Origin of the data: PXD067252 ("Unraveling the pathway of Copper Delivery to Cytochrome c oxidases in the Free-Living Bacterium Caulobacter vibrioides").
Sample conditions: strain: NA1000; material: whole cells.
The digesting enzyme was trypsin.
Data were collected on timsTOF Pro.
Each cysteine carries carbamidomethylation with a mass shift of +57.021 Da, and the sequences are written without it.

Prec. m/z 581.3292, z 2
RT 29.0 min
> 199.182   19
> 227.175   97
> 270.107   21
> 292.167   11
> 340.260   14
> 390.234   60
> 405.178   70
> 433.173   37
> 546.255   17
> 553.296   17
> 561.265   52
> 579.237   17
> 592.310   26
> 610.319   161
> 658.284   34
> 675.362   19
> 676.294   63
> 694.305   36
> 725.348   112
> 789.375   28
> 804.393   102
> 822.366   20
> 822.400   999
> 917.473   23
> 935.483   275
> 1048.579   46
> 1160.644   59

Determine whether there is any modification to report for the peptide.
The answer is no.

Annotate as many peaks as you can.
y7 = 822.400; y8 = 935.483; y5 = 610.319; y6 = 725.348; y7-H2O = 804.393; b2 = 227.175; PDGYKD internal = 676.294; y3 = 390.234; PDGYK internal = 561.265; PDGY internal = 433.173; y5-H2O = 592.310; y8-H2O = 917.473; PDG internal = 270.107; a2 = 199.182; y4 = 553.296; b3 = 340.260; YK internal = 292.167

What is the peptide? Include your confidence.
- LLLPDGYKDK, near certain, 99%

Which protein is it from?
Cell division protein DipM (dipM, A0A0H3C9Q9), residues 213 to 222.

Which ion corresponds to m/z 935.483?
The peak at m/z 935.483 is y8: the last 8 residues (LPDGYKDK), charge 1+.

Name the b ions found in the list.
b2 and b3.